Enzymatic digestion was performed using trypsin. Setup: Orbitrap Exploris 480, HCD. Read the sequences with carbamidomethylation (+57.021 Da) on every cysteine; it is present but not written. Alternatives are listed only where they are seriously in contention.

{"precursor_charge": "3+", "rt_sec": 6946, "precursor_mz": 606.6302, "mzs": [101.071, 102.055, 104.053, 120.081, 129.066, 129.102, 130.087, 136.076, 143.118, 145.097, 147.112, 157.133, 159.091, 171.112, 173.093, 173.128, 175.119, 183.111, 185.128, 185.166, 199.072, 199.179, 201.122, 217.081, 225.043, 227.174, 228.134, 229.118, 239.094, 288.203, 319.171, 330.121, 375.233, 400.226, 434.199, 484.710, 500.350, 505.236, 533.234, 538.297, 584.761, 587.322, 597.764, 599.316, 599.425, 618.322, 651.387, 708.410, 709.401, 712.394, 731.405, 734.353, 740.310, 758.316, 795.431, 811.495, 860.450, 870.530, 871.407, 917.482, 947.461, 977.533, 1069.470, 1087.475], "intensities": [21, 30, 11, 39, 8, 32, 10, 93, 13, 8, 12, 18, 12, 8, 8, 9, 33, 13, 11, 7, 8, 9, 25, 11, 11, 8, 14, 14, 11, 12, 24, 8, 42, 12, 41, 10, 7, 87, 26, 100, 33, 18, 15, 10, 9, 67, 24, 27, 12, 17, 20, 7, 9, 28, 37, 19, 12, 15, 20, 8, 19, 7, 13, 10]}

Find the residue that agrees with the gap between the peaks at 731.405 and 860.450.
gap=129.045; residue=glutamate (E); residue mass=129.043

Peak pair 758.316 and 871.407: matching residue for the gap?
Subtraction gives 113.091, which matches the residue mass of leucine or isoleucine (L/I) (113.084).

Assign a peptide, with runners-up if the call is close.
#1 LDAEEAEISEILADSGR | firm, 99%

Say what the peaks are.
E immonium at 102.055 | y_1 at 175.119 | a_2 at 201.122 | b_2 at 229.118 | y_3 at 319.171 | y_4 at 434.199 | y_5 at 505.236 | y_6 at 618.322 | y_7 at 731.405 | b_7-H2O at 740.310 | b_7 at 758.316 | y_8 at 860.450 | b_8 at 871.407 | b_10-H2O at 1069.470 | b_10 at 1087.475

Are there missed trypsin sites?
None.